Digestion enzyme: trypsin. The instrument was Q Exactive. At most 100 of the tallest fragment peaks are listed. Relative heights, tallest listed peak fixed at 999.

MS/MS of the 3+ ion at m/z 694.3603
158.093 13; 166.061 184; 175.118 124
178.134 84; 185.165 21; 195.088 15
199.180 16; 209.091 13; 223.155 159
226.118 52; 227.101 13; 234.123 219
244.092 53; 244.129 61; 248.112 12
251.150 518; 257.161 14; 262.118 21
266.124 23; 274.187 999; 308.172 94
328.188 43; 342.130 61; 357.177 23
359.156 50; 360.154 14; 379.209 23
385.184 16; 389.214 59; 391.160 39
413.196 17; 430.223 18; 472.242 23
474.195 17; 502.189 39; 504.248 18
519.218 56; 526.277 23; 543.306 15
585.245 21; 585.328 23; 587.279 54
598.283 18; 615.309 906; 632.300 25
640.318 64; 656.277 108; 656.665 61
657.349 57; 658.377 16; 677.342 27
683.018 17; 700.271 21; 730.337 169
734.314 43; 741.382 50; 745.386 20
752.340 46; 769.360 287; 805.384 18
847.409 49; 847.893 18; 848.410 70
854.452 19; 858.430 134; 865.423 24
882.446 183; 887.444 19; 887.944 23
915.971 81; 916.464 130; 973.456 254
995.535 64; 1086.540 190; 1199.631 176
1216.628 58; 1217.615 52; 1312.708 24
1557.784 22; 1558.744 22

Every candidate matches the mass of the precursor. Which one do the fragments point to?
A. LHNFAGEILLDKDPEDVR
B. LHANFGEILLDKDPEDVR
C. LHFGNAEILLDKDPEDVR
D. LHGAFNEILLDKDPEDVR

LHGAFNEILLDKDPEDVR (D). Matched b and y ions per candidate: 17 for A, 17 for B, 17 for C and 20 for D.

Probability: 0.99
Annotated peaks:
- y1-NH3, 158.093
- y1, 175.118
- int. HG, 195.088
- int. PE-H2O, 209.091
- a2, 223.155
- int. PE, 227.101
- int. FN-CO, 234.123
- int. NE, 244.092
- int. DK, 244.129
- b2, 251.150
- y2-NH3, 257.161
- int. FN, 262.118
- int. HGA, 266.124
- y2, 274.187
- b3, 308.172
- int. DPE, 342.130
- int. NEI, 357.177
- int. DKD, 359.156
- b4, 379.209
- b7(2+), 385.184
- y3, 389.214
- int. FNE, 391.160
- int. HGAF, 413.196
- int. LDKD, 472.242
- int. FNEI, 504.248
- b5, 526.277
- y5-NH3, 598.283
- y5, 615.309
- b6, 640.318
- y17(3+), 656.665
- y6, 730.337
- b7-NH3, 752.340
- b7, 769.360
- a8, 854.452
- y7, 858.430
- b8-NH3, 865.423
- b8, 882.446
- y16(2+), 915.971
- y8, 973.456
- b9, 995.535
- y9, 1086.540
- y10, 1199.631
- y11, 1312.708